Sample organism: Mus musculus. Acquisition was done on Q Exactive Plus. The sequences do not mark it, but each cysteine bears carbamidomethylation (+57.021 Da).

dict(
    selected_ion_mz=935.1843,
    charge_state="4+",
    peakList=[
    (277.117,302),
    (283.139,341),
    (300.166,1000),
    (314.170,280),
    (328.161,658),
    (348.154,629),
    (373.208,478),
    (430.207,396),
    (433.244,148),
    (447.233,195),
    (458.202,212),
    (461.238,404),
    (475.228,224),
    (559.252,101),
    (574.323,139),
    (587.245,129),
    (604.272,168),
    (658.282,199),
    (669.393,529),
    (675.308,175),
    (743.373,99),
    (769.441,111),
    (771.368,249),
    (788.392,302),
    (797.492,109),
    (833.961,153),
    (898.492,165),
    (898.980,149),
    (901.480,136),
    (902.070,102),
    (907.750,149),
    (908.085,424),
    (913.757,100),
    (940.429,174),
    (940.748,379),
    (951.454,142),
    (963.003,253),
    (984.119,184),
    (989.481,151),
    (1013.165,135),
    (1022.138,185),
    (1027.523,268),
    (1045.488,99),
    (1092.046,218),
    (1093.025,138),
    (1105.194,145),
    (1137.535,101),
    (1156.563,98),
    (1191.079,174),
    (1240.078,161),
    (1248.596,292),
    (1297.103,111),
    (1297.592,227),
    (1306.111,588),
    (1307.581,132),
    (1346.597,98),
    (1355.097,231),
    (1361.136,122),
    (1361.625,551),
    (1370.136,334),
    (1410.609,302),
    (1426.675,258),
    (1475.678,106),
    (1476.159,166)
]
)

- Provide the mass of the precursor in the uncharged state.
  Using (m/z − 1.00728) × 4, the mass is 3736.708 Da.

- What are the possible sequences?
  GGNVFEALIQDDS(ph)EEEEEEEENRVLKPAKPEK
Estimated confidence: 99%

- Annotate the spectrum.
  277.117 FE internal, 300.166 a4, 314.170 EAL internal, 328.161 b4, 348.154 FEA internal, 373.208 y3, 447.233 a5, 458.202 b5-NH3, 461.238 FEAL internal, 475.228 b5, 587.245 b6-NH3, 604.272 b6, 658.282 b7-NH3, 669.393 y6, 675.308 b7, 769.441 y13(2+), 771.368 y19(3+), 788.392 b8, 797.492 y7, 833.961 y14(2+), 898.492 y15(2+), 898.980 y15(2+) iso1, 901.480 b9, 963.003 y16(2+), 984.119 y24(3+), 1027.523 y17(2+), 1045.488 y26(3+), 1092.046 y18(2+), 1137.535 y28(3+), 1156.563 y19(2+), 1191.079 y20-H3PO4(2+), 1240.078 y20(2+), 1248.596 y21-H3PO4(2+), 1297.592 y21(2+), 1306.111 y22-H3PO4(2+), 1346.597 y22-NH3(2+), 1355.097 y22(2+), 1370.136 y23-H3PO4(2+), 1410.609 y23-NH3(2+), 1426.675 y24-H3PO4(2+), 1475.678 y24(2+), 1476.159 y24(2+) iso1

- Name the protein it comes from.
  ATP-binding cassette sub-family F member 1 (Abcf1, Q6P542), residues 126 to 157.

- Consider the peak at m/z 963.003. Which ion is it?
  Peak at m/z 963.003, assigned y16(2+): the last 16 residues (EEEEENRVLKPAKPEK), charge 2+.